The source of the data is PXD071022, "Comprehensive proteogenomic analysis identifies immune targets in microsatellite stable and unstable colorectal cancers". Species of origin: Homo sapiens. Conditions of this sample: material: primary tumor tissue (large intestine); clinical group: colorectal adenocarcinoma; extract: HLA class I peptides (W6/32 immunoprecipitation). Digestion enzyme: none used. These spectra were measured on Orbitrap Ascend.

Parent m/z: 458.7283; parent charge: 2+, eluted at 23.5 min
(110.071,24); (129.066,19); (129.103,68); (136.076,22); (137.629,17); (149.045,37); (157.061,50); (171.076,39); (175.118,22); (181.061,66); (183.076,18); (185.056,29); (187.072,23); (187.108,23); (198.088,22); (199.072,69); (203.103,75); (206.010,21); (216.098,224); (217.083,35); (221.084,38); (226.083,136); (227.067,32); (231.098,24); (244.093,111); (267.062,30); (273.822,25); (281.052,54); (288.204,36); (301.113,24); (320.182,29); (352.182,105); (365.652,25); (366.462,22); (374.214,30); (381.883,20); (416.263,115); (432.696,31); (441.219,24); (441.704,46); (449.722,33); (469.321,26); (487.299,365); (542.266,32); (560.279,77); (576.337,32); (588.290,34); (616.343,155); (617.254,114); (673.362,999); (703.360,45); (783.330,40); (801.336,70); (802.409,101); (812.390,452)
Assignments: 288.204 (y2 +RL), 416.263 (y3 +Q), 487.299 (y4 +A), 616.343 (y5 +E), 673.362 (y6 +G), 802.409 (y7 +E), 244.093 (b2 +NE), 301.113 (b3 +G), 226.083 (b2-H2O), 227.067 (b2-NH3), 216.098 (a2), 449.722 (p-H2O²⁺), 187.072 (internal-EG)
Best candidate: NEGEAQRL
Match confidence: near certain, 99%
Modified residues: none | Theoretical neutral mass: 915.4410 Da | Error: +1.1 ppm | Backbone bonds with an ion: 6 of 7 | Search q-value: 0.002 | Taxon: Homo sapiens | Precursor neutral mass: 915.442 Da